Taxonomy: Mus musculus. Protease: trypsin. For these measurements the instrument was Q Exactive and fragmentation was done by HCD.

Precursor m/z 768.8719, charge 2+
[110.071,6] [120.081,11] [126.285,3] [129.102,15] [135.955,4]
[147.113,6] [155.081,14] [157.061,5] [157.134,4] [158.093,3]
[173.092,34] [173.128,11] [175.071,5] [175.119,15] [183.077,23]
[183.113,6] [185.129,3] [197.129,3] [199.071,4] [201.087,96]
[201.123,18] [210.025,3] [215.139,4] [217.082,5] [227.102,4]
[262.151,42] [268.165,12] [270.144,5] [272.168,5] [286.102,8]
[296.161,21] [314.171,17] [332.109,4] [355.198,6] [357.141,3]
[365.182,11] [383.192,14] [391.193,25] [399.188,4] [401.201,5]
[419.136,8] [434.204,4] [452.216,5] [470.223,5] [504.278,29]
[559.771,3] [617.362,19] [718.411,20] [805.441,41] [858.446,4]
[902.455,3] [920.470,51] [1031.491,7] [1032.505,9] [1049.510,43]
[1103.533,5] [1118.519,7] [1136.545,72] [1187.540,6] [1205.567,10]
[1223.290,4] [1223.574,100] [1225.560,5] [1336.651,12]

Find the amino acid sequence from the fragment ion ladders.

The precursor ion (m/z 768.8719, charge 2+) has a neutral mass of 1535.729 Da.

We read the y series from the C-terminus, starting from water plus a proton (19.018):
y1 175.119: +156.101 = R
y2 262.151: +87.032 = S
y3 391.193: +129.042 = E
y4 504.278: +113.085 = L/I
y5 617.362: +113.084 = L/I
y6 718.411: +101.049 = T
y7 805.441: +87.030 = S
y8 920.470: +115.029 = D
y9 1049.510: +129.040 = E
y10 1136.545: +87.035 = S
y11 1223.574: +87.029 = S
y12 1336.651: +113.077 = L/I
Step from the last y ion to MH+: 200.09 = possibly A + E (order not shown)

b fragments, read from the N-terminus, starting with one proton (1.007):
b2 201.087: +200.080 = possibly A + E (order not shown)
b3 314.171: +113.084 = L/I
b4 401.201: +87.030 = S

Result: [200.080 Da]LSSEDSTLLESR, incomplete where a mass is shown. Read L as L or I.

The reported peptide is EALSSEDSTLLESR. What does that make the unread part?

EA accounts for the 200.080 gap (calc. 200.080).
The whole peptide comes to 1535.731 Da, against 1535.729 measured.

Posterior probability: 99%
Peak identities: [(157.061, "int SS-H2O"), (157.134, "int AL-CO"), (158.093, "y1-NH3"), (173.092, "a2"), (173.128, "int LS-CO"), (175.071, "int SS"), (175.119, "y1"), (183.077, "b2-H2O"), (183.113, "int LS-H2O"), (185.129, "int AL"), (197.129, "int TL-H2O"), (199.071, "int SE-H2O"), (201.087, "b2"), (201.123, "int LS"), (215.139, "int TL"), (217.082, "int SE"), (262.151, "y2"), (296.161, "b3-H2O"), (314.171, "b3"), (332.109, "int SED"), (383.192, "b4-H2O"), (391.193, "y3"), (401.201, "b4"), (470.223, "b5-H2O"), (504.278, "y4"), (559.771, "y10-H2O++"), (617.362, "y5"), (718.411, "y6"), (805.441, "y7"), (902.455, "y8-H2O"), (920.470, "y8"), (1031.491, "y9-H2O"), (1049.510, "y9"), (1136.545, "y10"), (1205.567, "y11-H2O"), (1223.574, "y11"), (1336.651, "y12")]